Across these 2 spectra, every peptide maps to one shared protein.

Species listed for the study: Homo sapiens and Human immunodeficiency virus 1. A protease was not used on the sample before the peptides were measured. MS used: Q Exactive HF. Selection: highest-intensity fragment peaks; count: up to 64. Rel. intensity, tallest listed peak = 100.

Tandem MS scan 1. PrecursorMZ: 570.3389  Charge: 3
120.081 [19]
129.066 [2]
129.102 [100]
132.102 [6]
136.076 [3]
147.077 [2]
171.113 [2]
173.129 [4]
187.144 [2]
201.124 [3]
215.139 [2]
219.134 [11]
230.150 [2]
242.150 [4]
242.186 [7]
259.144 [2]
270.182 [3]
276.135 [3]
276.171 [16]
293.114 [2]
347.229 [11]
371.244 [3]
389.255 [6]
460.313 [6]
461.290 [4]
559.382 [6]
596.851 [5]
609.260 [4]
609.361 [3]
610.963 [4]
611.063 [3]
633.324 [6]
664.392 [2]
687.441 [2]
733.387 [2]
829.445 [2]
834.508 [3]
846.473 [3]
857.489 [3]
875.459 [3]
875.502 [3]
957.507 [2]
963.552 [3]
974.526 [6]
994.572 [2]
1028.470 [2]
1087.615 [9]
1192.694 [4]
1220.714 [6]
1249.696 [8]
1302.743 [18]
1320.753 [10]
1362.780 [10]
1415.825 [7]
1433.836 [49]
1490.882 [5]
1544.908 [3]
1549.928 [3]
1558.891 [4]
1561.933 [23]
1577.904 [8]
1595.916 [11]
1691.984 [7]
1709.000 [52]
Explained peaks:
y1+ 132.102
y2+ 219.134
y3+ 347.229
y4+ 460.313
y5+ 559.382
y6+ 687.441
y7+ 834.508
y8+ 963.552
y10+ 1192.694
y10++ 596.851
y11+ 1320.753
y12+ 1433.836
y13+ 1561.933
b2+ 276.171
b3+ 389.255
b7+ 875.502
b10+ 1249.696
b11+ 1362.780
b12+ 1490.882
b13+ 1577.904
y2-H2O+ 201.124
y11-H2O+ 1302.743
y12-H2O+ 1415.825
y13-NH3+ 1544.908
b2-NH3+ 259.144
b3-H2O+ 371.244
b7-H2O+ 857.489
p+ 1709.000
int TK 230.150
int LQ 242.150
int KL 242.186
int FQ 276.135
immonium F 120.081
Best candidate: FKLQTKEFQVLKSL
Certainty: 0.99

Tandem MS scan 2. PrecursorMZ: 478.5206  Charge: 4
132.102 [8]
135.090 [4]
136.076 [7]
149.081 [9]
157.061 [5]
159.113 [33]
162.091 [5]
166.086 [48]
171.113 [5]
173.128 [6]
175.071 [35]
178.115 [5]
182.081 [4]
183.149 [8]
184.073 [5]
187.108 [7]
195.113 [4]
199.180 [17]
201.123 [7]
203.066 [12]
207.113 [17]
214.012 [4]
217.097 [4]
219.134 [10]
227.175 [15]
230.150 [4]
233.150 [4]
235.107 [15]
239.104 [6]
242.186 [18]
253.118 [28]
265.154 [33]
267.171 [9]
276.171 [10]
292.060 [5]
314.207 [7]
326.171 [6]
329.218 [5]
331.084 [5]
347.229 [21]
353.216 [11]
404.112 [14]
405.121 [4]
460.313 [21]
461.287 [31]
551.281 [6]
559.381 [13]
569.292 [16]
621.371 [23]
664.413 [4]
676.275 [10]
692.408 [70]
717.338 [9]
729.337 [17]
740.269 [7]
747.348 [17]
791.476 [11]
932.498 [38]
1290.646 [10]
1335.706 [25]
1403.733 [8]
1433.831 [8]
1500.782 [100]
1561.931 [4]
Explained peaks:
y1+ 132.102
y2+ 219.134
y3+ 347.229
y4+ 460.313
y5+ 559.381
y12+ 1433.831
y13+ 1561.931
b2+ 203.066
y2-H2O+ 201.123
y3-H2O+ 329.218
a2+ 175.071
Best candidate: DSFKLQTKEFQVLKSL
Certainty: 0.99

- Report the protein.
  Beta-galactoside alpha-2,6-sialyltransferase 1 (ST6GAL1, P15907, Homo sapiens).

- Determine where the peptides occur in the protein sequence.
  DSFKLQTKEFQVLKSL (36-51), FKLQTKEFQVLKSL (38-51).

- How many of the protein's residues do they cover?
  Of 406 residues, they cover 16 (4%).